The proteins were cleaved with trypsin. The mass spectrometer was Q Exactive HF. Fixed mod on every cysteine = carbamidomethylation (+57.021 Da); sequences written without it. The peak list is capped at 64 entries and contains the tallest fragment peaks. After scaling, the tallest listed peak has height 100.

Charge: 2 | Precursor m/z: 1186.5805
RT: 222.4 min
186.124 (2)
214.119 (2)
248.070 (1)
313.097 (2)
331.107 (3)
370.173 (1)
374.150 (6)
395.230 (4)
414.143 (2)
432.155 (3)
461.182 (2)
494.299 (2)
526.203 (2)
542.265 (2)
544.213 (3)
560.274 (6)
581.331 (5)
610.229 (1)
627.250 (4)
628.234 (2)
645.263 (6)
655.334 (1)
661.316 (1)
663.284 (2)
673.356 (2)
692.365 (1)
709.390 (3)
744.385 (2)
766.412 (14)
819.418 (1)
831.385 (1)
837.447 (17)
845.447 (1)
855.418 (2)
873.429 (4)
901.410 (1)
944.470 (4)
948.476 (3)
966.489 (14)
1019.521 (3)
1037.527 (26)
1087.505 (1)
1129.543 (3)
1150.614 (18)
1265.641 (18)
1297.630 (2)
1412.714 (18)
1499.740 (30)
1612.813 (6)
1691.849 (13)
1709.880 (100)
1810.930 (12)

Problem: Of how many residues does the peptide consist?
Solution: Residues: 22.

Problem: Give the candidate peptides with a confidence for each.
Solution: NVCSTTPLSFDIAEAGQSVTFK
Match confidence: 99%

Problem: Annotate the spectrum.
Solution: 395.230 y3 +TFK | 494.299 y4 +V | 581.331 y5 +S | 709.390 y6 +Q | 766.412 y7 +G | 837.447 y8 +A | 966.489 y9 +E | 1037.527 y10 +A | 1150.614 y11 +I | 1265.641 y12 +D | 1412.714 y13 +F | 1499.740 y14 +S | 1612.813 y15 +L | 1709.880 y16 +P | 1810.930 y17 +T | 214.119 b2 +NV | 374.150 b3 +C | 461.182 b4 +S | 663.284 b6 +TT | 692.365 y6-NH3 | 948.476 y9-H2O | 1019.521 y10-H2O | 645.263 b6-H2O | 186.124 a2 | 248.070 CS internal | 560.274 PLSFD internal | 673.356 PLSFDI internal

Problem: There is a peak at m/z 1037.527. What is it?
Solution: Identity of m/z 1037.527: y10 - the last 10 residues (AEAGQSVTFK), charge 1+.

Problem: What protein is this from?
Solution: SAG-related sequence SRS22A (TGRH88_032100, A0A7J6K982, Toxoplasma gondii), residues 41 to 62.

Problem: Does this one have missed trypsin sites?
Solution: Missed cleavages: none.